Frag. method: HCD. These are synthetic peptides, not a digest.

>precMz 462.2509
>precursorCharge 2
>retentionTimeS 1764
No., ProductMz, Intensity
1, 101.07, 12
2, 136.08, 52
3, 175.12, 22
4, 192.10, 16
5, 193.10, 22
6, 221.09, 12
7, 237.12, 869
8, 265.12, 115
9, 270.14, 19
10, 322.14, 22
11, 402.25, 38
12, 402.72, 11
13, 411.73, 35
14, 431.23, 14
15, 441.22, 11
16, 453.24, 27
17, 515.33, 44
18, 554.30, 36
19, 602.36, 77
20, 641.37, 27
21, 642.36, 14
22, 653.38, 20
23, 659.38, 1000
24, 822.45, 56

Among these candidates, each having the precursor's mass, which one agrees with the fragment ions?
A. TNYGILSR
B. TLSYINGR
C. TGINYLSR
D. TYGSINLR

Option D. Ion types: b and y; matched: 3 for A, 3 for B, 3 for C and 9 for D.

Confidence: confident
Annotated peaks:
ion	m/z
y1	175.12
y3	402.25
y4	515.33
y5	602.36
y6	659.38
y7	822.45
y7^2+	411.73
b2	265.12
b3	322.14
y6-18	641.37
y6-17	642.36
y7-18^2+	402.72
a2	237.12
precursor-18^2+	453.24
internal YG-28	193.10
internal YG	221.09
Y immonium	136.08